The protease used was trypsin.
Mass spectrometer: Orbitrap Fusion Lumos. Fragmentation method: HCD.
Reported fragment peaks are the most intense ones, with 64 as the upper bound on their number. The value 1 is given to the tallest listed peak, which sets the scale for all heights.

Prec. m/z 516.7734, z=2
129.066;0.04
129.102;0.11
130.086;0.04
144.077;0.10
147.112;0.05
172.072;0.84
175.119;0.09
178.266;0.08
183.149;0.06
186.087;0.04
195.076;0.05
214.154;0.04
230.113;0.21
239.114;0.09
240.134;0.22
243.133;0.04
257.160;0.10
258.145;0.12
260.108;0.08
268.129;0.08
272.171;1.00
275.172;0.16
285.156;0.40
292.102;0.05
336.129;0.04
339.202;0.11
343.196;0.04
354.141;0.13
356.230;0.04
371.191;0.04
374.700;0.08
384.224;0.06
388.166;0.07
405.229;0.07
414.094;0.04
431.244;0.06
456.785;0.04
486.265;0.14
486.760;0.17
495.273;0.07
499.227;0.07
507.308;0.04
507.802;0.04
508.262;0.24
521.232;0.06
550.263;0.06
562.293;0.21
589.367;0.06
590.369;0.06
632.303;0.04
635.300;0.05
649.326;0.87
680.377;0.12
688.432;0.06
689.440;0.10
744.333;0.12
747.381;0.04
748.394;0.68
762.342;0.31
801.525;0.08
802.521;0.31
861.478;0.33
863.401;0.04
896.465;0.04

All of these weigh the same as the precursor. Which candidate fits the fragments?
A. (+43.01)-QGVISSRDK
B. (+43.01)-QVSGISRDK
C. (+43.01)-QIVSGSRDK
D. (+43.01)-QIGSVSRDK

C
Matched b and y fragment ions: 4 for A, 4 for B, 10 for C and 7 for D.

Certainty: strong, 90%
Assigned peaks: 649.326 [y(6)] | 172.072 [b(1)] | 748.394 [y(7)] | 285.156 [b(2)] | 861.478 [y(8)] | 508.262 [p-NH3^2+] | 562.293 [y(5)] | 129.102 [y(1)-H2O] | 257.160 [a(2)] | 144.077 [a(1)] | 268.129 [b(2)-NH3] | 374.700 [y(7)^2+] | 431.244 [y(8)^2+] | 384.224 [b(3)] | 147.112 [y(1)] | 632.303 [y(6)-NH3] | 356.230 [a(3)] | 130.086 [y(1)-NH3]